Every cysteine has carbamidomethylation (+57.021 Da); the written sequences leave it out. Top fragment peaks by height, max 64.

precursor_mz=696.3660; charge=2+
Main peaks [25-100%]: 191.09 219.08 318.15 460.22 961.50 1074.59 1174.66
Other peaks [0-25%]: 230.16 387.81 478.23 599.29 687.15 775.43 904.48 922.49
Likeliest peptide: SMVIGELALW(ox)EK (70%); something else (30%)
Peak assignments:
- a2, 191.09
- b2, 219.08
- b3, 318.15
- y3-H2O, 460.22
- y3, 478.23
- b6-H2O, 599.29
- y6, 775.43
- y7, 904.48
- y8, 961.50
- y9, 1074.59

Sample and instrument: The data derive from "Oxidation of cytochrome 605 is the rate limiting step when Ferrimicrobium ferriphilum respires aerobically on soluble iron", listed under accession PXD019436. Sample source (organism): Ferrimicrobium acidiphilum DSM 19497. Sample conditions: strain: DSM 19497; material: cells. Digestion protease: trypsin. The spectra come from Orbitrap Fusion, and fragmentation was by HCD.